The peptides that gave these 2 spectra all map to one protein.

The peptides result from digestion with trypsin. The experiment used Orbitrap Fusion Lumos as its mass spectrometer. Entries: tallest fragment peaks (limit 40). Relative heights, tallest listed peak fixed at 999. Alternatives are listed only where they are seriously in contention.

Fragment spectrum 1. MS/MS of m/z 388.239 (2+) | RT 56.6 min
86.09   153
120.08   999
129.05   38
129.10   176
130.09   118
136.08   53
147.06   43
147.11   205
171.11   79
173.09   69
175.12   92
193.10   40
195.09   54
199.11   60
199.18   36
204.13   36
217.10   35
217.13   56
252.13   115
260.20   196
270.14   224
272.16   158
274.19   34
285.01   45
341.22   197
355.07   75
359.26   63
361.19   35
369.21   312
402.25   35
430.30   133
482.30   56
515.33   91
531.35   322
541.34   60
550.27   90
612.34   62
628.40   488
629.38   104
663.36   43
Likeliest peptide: FPTAVIK
Match confidence: 99%
Marked peaks: L/I immonium (86.09); F immonium (120.08); y1-H2O (129.10); y1-NH3 (130.09); y1 (147.11); internal AV (171.11); internal TA (173.09); internal PT (199.11); a2 (217.13); internal PTA-H2O (252.13); y2 (260.20); internal PTA (270.14); internal TAV (272.16); y3 (359.26); internal PTAV (369.21); y4 (430.30); internal PTAVI (482.30); y5 (531.35); y6 (628.40)

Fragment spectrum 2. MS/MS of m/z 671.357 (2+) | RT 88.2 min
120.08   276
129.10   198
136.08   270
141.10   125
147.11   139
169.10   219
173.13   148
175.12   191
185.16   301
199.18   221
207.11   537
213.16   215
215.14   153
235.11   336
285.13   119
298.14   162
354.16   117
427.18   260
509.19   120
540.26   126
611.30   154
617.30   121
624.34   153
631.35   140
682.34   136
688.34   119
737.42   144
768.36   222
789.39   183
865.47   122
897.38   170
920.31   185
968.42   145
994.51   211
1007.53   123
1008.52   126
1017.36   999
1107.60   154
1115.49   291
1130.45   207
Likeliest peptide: SFLEQINLYSK
Match confidence: 99%
Marked peaks: F immonium (120.08); y1-H2O (129.10); Y immonium (136.08); y1 (147.11); a2 (207.11); b2 (235.11); y5 (624.34); y6 (737.42); y7 (865.47); y8 (994.51); y9 (1107.60)

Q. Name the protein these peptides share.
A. Uncharacterized protein (g.22145, A0A1B6GCI3, Cuerna arida).